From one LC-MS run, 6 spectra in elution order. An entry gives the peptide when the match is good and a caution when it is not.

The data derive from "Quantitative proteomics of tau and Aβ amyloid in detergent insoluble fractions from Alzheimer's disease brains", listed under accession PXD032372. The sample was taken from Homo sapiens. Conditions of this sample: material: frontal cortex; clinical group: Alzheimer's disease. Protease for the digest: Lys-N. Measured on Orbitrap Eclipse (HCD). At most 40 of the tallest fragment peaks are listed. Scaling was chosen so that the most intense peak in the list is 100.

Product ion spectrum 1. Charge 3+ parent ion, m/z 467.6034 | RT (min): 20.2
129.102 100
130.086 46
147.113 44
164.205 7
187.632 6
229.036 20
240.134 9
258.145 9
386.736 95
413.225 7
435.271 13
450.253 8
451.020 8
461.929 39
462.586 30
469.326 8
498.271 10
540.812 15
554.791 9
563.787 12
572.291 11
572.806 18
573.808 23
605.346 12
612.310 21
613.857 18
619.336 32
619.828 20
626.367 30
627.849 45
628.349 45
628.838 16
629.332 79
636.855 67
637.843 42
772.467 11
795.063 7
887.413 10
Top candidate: KGARTDLRNIEK (probable)
Explained intensity: 65% | Cleavages seen: 3 of 11 | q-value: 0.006 | Neutral mass: 1399.788 Da | Order not shown by the fragments: G2-D6, L7-E11
Annotated peaks:
129.10 → y1-18
130.09 → y1-17
147.11 → y1
240.13 → b3-17
258.15 → y2-18
386.74 → y6^2
461.93 → prec-17^3
498.27 → b9-17^2
612.31 → b6-17
619.34 → b11-17^2
627.85 → b11^2
628.35 → b11^2 M+1
629.33 → b6
636.86 → y11^2
772.47 → y6

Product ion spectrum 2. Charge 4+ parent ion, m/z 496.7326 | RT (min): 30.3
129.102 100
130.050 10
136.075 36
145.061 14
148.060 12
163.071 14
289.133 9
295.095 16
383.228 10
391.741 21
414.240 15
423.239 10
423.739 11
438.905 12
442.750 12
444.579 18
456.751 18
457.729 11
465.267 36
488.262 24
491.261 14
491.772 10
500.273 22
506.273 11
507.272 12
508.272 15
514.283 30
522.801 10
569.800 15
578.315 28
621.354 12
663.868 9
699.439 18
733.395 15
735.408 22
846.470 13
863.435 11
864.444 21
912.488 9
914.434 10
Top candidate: KIIHEAGYSEEEC[Carbamidomethyl]KQY (possible)
Neutral mass: 1982.901 Da
Annotated peaks:
136.08 → imm. Y
456.75 → b8^2
491.26 → b9-18^2
500.27 → b9^2
912.49 → b8

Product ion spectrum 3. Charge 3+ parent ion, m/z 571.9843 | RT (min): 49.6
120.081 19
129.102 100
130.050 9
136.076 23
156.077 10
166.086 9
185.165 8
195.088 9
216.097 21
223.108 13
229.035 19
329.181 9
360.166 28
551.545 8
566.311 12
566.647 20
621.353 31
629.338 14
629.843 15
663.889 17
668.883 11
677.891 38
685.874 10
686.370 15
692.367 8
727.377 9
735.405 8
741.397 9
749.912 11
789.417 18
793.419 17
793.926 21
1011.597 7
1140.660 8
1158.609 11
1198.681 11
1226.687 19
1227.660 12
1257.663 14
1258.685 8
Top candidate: KSQIVTNVRNTIHGF (confident)
Explained intensity: 51% | Cleavages seen: 10 of 14 | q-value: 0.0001 | Neutral mass: 1712.931 Da | Order not shown by the fragments: T6-N10
Annotated peaks:
120.08 → imm. F
166.09 → y1
223.11 → y2
329.18 → int. SQI
360.17 → y3
566.31 → prec-17^3
566.65 → prec-17^3 M+1
621.35 → b11^2
629.34 → y11^2
629.84 → y11^2 M+1
668.88 → b12-18^2
677.89 → b12^2
685.87 → y12^2
686.37 → y12^2 M+1
741.40 → y13-17^2
749.91 → y13^2
793.42 → y14^2
793.93 → y14^2 M+1
1140.66 → b10
1158.61 → y10
1257.66 → y11

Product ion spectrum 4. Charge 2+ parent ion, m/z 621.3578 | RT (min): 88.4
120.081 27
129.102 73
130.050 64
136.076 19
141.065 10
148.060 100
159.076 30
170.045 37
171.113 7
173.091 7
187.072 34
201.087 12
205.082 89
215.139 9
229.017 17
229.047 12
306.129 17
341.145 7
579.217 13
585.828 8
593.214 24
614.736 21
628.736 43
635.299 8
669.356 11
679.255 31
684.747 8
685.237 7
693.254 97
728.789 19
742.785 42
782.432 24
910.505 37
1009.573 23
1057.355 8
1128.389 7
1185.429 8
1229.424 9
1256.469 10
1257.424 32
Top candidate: KSPGADLLQVLT (probable)
Explained intensity: 10% | Cleavages seen: 4 of 11 | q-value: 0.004 | Neutral mass: 1240.701 Da | Order not shown by the fragments: K1-L7, L11-T12
Annotated peaks:
215.14 → y2-18
669.36 → b7
782.43 → b8
910.51 → b9
1009.57 → b10

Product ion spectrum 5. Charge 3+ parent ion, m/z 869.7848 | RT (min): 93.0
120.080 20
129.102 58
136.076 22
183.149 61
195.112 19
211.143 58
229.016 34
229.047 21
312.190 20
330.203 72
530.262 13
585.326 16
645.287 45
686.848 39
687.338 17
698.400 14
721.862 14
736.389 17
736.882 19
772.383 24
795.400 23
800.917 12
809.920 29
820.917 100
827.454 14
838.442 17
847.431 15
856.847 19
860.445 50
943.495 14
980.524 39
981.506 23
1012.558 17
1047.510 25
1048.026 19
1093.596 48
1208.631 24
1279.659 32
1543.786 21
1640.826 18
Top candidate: KDIEVLEGKPIYVDC[Carbamidomethyl]YGNLAPLT (probable)
Explained intensity: 19% | Cleavages seen: 6 of 22 | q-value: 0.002 | Neutral mass: 2606.333 Da | Order not shown by the fragments: K1-V5, G8-K9, P10-N18, L19-A20, P21-T23
Annotated peaks:
136.08 → imm. Y
312.19 → y3-18
330.20 → y3
585.33 → b5
698.40 → b6
827.45 → b7
981.51 → b17-18^2
1012.56 → b9
1047.51 → b18^2

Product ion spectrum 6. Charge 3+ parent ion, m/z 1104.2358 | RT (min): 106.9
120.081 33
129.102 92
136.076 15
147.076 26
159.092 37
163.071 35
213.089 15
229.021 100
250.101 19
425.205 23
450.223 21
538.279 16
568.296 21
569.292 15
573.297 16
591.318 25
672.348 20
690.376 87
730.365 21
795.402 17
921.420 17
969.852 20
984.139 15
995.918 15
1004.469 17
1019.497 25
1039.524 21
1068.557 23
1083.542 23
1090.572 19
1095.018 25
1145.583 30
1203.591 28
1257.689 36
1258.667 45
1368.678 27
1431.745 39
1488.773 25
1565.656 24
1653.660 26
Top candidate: KSEFVVPDLELPSWLTTGNYRIESVLSSSG (possible)
Neutral mass: 3309.686 Da
Annotated peaks:
120.08 → imm. F
136.08 → imm. Y
159.09 → imm. W
163.07 → y2
250.10 → y3
450.22 → y5
568.30 → int. PDLEL
573.30 → b5-18
591.32 → b5
690.38 → b6
1257.69 → b11
1368.68 → y13